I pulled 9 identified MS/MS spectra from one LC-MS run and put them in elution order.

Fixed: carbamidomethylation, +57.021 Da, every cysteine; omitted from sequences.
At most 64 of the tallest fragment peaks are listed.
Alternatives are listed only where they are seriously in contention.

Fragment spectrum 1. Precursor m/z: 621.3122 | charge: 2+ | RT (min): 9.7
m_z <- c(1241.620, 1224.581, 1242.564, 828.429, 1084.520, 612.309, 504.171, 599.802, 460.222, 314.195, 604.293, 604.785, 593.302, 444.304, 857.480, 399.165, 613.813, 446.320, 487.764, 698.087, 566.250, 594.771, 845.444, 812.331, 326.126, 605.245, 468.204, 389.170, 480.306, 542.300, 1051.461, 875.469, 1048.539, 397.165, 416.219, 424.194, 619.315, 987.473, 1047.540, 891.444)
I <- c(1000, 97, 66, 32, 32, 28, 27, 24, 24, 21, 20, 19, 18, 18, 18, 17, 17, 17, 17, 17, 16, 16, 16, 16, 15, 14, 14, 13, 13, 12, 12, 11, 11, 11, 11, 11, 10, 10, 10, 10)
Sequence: GHMAANTDIRR, very likely
Mods: none
Source protein: Acetyl-coenzyme A synthetase (CHLRE_07g353450v5, A8JFR9)
Organism: Chlamydomonas reinhardtii
Explained peaks:
y3	444.304
y7	845.444
y9	1047.540
b3	326.126
b4	397.165
b5	468.204
y2-NH3	314.195
y4-NH3	542.300
y7-NH3	828.429
prec-H2O++	612.309
prec	1241.620
y9 iso1	1048.539

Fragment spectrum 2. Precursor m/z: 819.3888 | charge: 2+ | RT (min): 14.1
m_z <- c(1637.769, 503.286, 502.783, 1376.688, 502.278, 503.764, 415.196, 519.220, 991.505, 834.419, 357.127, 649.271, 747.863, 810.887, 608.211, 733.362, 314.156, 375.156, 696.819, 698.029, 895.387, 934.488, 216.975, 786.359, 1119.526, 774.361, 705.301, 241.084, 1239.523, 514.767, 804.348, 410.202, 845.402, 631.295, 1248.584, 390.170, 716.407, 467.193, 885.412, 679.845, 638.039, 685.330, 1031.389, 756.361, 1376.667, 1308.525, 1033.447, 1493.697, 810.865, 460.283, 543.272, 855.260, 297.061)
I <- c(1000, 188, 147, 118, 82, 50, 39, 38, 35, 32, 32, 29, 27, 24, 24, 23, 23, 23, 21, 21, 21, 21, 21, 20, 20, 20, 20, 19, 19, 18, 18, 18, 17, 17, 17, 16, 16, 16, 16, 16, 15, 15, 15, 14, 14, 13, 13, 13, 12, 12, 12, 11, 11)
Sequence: TCKEEGVTDSALEAK, very likely
Mods: only the fixed ones
Source protein: Peroxisomal biogenesis factor 11 (CHLRE_12g540500v5, A0A2K3D6X8)
Organism: Chlamydomonas reinhardtii
Explained peaks:
y4	460.283
y7	733.362
y8	834.419
y12	1248.584
y13	1376.688
b4	519.220
b6	705.301
b7	804.348
y13-H2O++	679.845
b7-H2O	786.359
prec-NH3++	810.865
prec	1637.769

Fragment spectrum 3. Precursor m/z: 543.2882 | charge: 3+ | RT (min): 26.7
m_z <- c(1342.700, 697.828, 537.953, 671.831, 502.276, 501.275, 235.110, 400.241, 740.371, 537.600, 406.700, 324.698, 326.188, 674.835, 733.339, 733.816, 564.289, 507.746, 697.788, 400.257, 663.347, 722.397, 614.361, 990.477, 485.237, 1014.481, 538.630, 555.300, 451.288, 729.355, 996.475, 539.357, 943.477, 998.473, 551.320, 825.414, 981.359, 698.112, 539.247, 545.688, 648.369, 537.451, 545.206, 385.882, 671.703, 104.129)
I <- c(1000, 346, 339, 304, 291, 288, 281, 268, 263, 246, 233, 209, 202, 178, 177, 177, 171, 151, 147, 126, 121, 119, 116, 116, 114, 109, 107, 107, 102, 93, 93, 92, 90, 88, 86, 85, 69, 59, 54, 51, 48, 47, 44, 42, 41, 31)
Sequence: WVPKDGETTLTGAPR, very likely
Mods: none
Source protein: NADH:ubiquinone oxidoreductase 24 kD subunit (CHLRE_10g450400v5, Q6V9B3)
Organism: Chlamydomonas reinhardtii
Explained peaks:
y5	501.275
y6	614.361
y13	1342.700
b7++	406.700
b9	1014.481
b9++	507.746
b10++	564.289
y13-NH3++	663.347
b9-H2O	996.475

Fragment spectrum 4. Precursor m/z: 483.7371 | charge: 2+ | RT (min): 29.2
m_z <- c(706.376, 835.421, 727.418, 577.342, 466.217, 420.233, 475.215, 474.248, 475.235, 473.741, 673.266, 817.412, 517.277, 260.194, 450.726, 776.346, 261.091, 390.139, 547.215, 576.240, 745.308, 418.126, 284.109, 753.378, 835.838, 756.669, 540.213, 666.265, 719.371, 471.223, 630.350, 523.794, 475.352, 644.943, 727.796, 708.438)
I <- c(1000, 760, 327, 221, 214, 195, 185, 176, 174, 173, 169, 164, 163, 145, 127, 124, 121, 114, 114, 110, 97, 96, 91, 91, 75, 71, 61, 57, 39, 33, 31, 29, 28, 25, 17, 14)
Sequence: MEEMVSLK, very likely
Mods: none
Source protein: NADH:ubiquinone oxidoreductase B14 subunit (CHLRE_12g555250v5, Q6UKY9)
Organism: Chlamydomonas reinhardtii
Explained peaks:
y2	260.194
y5	577.342
y6	706.376
y7	835.421
b2	261.091
b3	390.139
y7-H2O	817.412
prec-NH3++	475.215

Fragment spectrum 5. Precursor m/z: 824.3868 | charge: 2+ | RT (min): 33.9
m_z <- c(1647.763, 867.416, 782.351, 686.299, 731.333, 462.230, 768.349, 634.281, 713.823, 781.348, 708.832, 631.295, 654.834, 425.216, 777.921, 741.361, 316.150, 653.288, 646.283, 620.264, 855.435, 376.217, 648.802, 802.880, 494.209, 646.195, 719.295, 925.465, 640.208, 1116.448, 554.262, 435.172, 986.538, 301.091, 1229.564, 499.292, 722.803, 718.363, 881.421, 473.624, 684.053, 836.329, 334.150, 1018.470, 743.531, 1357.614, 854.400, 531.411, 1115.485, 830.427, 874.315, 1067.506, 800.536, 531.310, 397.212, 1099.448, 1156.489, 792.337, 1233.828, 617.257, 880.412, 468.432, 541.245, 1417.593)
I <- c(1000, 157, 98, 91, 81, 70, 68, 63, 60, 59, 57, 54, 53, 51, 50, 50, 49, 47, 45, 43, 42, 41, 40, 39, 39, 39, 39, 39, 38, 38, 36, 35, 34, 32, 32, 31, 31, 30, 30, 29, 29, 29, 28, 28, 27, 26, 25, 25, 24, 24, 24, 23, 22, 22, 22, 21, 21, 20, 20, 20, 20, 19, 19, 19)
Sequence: VDTSLDHVFGDNSNK, very likely
Mods: none
Explained peaks:
y4	462.230
y6	634.281
y7	781.348
y8	880.412
b3	316.150
b6	631.295
b7	768.349
b8	867.416
y6-NH3	617.257
y10-NH3	1115.485
y13-NH3++	708.832
b8-H2O++	425.216
prec	1647.763

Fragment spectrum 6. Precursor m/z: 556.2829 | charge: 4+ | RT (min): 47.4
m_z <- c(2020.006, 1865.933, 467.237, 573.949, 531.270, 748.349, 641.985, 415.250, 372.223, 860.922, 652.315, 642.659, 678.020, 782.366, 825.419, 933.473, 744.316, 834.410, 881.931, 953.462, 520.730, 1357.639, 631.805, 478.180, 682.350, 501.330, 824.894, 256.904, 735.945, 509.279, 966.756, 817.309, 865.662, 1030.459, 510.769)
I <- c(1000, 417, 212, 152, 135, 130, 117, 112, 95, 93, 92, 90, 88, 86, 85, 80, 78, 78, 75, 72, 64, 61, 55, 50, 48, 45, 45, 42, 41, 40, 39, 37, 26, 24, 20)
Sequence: TTPGPTGRPSEWGEFLHAPGK, very likely
Mods: none
Source protein: Dynamin-related GTPase (CHLRE_17g724150v5, A0A2K3CQI1)
Organism: Chlamydomonas reinhardtii
Explained peaks:
y4	372.223
y5	509.279
y12	1357.639
y15++	834.410
y17	1865.933
y17++	933.473
y19	2020.006
y15-H2O++	825.419
y18-NH3++	953.462

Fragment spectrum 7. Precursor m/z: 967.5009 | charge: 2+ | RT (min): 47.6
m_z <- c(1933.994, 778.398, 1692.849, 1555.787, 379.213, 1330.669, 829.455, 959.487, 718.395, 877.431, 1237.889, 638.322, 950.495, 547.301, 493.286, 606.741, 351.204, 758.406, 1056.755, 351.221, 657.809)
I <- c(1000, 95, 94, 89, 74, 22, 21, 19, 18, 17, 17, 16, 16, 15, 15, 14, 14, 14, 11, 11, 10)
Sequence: GLAHPQLCLDAVQAGVER, very likely
Mods: only the fixed ones
Source protein: Uncharacterized protein (CHLRE_16g695050v5, A0A2K3CS97)
Organism: Chlamydomonas reinhardtii
Explained peaks:
y7	758.406
y8	829.455
y12	1330.669
y14	1555.787
y14++	778.398
y15	1692.849
b4	379.213
b8	877.431
b12++	638.322
prec	1933.994

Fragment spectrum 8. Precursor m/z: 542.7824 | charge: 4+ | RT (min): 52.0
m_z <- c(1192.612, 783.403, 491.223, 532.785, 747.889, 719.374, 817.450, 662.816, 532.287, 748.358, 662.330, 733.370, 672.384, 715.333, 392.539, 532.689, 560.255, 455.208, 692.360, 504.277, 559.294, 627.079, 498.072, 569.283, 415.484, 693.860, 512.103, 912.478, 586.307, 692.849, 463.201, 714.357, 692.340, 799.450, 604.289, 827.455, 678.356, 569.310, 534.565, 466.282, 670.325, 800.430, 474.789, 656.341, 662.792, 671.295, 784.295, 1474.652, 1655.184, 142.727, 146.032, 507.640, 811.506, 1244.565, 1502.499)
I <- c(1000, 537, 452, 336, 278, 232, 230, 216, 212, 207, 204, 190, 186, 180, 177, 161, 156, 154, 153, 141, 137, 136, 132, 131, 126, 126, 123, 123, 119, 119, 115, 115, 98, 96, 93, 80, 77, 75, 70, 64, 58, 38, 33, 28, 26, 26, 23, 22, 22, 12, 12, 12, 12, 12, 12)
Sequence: QFNTIAGLMEGTARPDYKR, very likely
Mods: none
Explained peaks:
y3	466.282
y5	678.356
y9++	532.287
y10	1192.612
y11++	662.330
b4	491.223
b5-H2O	586.307
b7-H2O	714.357
b7-NH3	715.333
b8-H2O	827.455

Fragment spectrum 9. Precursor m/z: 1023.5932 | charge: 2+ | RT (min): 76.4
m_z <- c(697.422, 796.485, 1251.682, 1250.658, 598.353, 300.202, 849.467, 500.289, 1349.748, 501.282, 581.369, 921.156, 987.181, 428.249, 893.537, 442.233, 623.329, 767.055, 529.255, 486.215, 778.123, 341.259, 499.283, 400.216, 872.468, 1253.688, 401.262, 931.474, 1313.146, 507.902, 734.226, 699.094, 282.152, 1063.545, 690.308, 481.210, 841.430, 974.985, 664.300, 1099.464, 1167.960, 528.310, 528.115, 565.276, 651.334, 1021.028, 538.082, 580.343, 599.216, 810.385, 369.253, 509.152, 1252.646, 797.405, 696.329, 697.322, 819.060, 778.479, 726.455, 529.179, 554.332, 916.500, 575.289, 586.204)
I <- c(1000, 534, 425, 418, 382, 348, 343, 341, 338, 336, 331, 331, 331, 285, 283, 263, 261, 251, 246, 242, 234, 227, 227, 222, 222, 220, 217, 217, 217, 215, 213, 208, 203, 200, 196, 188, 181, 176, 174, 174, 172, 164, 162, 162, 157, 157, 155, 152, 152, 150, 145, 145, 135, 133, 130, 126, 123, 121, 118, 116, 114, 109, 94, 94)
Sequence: SQLVAVVVPDPEVLVPWAK, very likely
Mods: none
Explained peaks:
y4	501.282
y11	1250.658
y12	1349.748
b4	428.249
b5	499.283
b6	598.353
b7	697.422
b8	796.485
b9	893.537
b6-H2O	580.343
b8-H2O	778.479
internal PDPEVL	651.334

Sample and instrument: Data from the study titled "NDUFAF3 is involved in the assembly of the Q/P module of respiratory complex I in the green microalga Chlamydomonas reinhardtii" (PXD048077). Sample origin: Chlamydomonas reinhardtii. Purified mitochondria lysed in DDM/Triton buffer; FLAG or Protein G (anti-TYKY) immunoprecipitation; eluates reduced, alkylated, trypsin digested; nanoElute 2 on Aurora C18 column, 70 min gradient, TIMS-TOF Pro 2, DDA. Experimental condition: material: purified mitochondria; extract: immunoprecipitation eluate. The peptides result from digestion with trypsin. Tandem mass spectra were obtained on Q Exactive.